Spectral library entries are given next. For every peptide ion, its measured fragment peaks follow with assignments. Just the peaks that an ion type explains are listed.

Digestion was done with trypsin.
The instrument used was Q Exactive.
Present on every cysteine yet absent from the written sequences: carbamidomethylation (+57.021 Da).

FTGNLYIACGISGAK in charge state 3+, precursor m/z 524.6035
120.082 42 immonium F
129.103 43 y(1)-H2O
130.087 17 y(1)-NH3
133.044 12 immonium C(cam)
136.076 100 immonium Y
147.113 29 y(1)
159.076 5 internal TG
172.072 9 internal GN
201.124 13 y(2)-NH3
218.061 9 internal CG
218.151 9 y(2)
221.129 11 a(2)
232.074 3 internal AC
249.123 9 b(2)
258.145 7 y(3)-NH3
273.121 15 internal TGN
275.172 15 y(3)
285.157 6 internal GNL
289.097 9 internal ACG
331.144 7 internal CGI
362.204 46 y(4)
386.204 8 internal TGNL
420.189 7 b(4)
516.247 6 b(5)-NH3
532.310 22 y(6)
679.306 5 b(6)-NH3
692.343 30 y(7)
763.380 45 y(8)
876.461 6 y(9)
Conf.: almost certain, 99%

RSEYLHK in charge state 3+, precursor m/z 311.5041
102.055 6 immonium E
110.072 97 immonium H
129.103 48 y(1)-H2O
130.087 20 y(1)-NH3
136.076 100 immonium Y
147.113 13 y(1)
216.146 6 a(2)
223.155 10 internal LH-CO
244.141 14 b(2)
251.150 32 internal LH
266.162 16 y(2)-H2O
284.173 19 y(2)
345.189 34 y(5)++
373.184 32 b(3)
Conf.: highly likely, 90%

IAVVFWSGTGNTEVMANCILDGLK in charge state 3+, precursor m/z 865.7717
102.055 23 immonium E
104.053 24 immonium M
120.081 29 immonium F
129.102 28 y(1)-H2O
130.086 29 y(1)-NH3
133.044 7 immonium C(cam)
143.118 6 internal AV-CO
147.113 45 y(1)
157.133 32 a(2)
159.092 31 immonium W
171.113 15 internal AV
171.149 10 internal VV-CO
185.128 100 b(2)
199.143 9 internal VV
203.085 8 internal MA
270.181 21 internal AVV
274.122 6 internal CI
275.081 17 internal NC
284.197 93 b(3)
317.219 63 y(3)
334.154 12 internal FW
355.269 7 a(4)
383.268 13 b(4)
388.163 8 internal NCI
417.250 9 internal AVVF
432.246 30 y(4)
545.330 44 y(5)
818.449 14 y(7)
932.484 30 y(8)
1003.518 63 y(9)
1134.557 68 y(10)
1233.619 21 b(12)
Conf.: almost certain, 99%

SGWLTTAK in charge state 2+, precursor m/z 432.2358
117.066 13 a(2)
129.102 33 y(1)-H2O
130.087 15 y(1)-NH3
145.061 8 b(2)
147.113 28 y(1)
159.092 100 immonium W
187.144 2 internal LT-CO
197.128 3 internal LT-H2O
200.141 4 y(2)-H2O
201.124 2 y(2)-NH3
215.139 3 internal LT
216.113 7 internal GW-CO
218.150 19 y(2)
244.109 9 internal GW
272.176 7 internal WL-CO
300.171 2 internal WL
301.185 2 y(3)-H2O
319.198 20 y(3)
331.140 4 b(3)
420.246 22 y(4)
423.723 4 prec-NH3++
515.321 3 y(5)-H2O
533.331 28 y(5)
702.382 11 y(6)-NH3
Conf.: almost certain, 99%